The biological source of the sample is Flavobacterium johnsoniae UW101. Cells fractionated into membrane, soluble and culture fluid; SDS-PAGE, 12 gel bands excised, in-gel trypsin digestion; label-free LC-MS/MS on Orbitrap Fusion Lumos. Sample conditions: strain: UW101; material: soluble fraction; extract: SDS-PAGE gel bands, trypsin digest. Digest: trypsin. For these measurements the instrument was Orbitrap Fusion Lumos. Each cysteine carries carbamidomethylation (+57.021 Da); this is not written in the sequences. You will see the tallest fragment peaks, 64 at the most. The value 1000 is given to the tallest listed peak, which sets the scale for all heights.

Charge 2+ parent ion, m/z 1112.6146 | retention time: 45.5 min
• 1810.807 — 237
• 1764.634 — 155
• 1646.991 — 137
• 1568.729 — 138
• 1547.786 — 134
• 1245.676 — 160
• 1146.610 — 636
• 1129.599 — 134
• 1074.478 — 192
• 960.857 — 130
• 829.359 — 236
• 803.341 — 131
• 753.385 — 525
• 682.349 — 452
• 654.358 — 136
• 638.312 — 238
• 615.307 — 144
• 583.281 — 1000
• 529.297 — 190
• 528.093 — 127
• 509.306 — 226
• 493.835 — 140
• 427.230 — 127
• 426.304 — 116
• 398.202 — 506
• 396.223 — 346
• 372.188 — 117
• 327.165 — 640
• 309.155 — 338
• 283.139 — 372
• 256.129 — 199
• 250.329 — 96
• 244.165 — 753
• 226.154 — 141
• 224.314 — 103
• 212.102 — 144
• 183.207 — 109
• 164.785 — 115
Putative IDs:
- (+26.02)-AGTAAQGVAILVPGQIITFENK [possible]
Explained peaks: 256.13 = b3, 283.14 = int. PGQ, 309.16 = b4-H2O, 327.17 = b4, 372.19 = y3-H2O, 396.22 = int. PGQI, 398.20 = b5, 509.31 = int. PGQII, 583.28 = b7, 638.31 = y5, 654.36 = a8, 682.35 = b8, 753.39 = b9, 1146.61 = y10, 1245.68 = y11